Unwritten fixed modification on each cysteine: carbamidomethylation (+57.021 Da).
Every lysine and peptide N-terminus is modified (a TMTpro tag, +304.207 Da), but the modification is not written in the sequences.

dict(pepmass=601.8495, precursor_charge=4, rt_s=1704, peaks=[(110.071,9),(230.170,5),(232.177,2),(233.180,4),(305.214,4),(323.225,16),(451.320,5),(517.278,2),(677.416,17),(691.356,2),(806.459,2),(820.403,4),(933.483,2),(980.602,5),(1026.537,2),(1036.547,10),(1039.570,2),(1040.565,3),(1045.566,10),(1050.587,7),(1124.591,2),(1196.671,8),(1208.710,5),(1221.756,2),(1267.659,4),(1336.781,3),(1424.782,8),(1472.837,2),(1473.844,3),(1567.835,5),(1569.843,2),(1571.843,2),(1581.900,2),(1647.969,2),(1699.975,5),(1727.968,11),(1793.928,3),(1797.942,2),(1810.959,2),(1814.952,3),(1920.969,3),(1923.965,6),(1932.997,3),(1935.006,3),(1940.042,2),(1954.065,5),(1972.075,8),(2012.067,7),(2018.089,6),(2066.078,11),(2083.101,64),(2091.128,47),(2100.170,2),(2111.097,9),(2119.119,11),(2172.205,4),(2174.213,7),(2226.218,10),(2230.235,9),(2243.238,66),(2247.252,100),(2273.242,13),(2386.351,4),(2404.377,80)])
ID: QKN[+0.9840]LDRPHEPEK (0.85)
Chemical formula: C87[13C]21H177N23[15N]6O31 | Explained intensity: 25% | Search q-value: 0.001 | Organism: Rattus norvegicus | Neutral mass: 2403.369 Da | Order not fixed by the main ion series: Q1-N3, L4-D5, P7-H8, P10-E11
Peak identities:
ion	m/z
immonium H	110.07
intact tag	305.21
y1	451.32
y3	677.42
y4	806.46
b3	980.60
y6	1040.57
y7	1196.67
b5	1208.71
y9	1424.78
b8-NH3	1581.90
a9	1699.98
b9	1727.97
b11	1954.07
parent	2404.38

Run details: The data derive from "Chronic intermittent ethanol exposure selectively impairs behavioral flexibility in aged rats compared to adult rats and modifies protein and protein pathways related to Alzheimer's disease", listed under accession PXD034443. Organism: Rattus norvegicus. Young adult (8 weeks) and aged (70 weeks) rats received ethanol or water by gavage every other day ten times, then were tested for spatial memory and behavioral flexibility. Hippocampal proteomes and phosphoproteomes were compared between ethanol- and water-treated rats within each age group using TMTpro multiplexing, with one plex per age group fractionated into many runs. The sample: material: hippocampus; time: aged (70 weeks old at start); tmt mix: ethanol gavage and water gavage rats; fraction: 24. Proteins were subjected to digestion with trypsin. Instrument used: Q Exactive HF.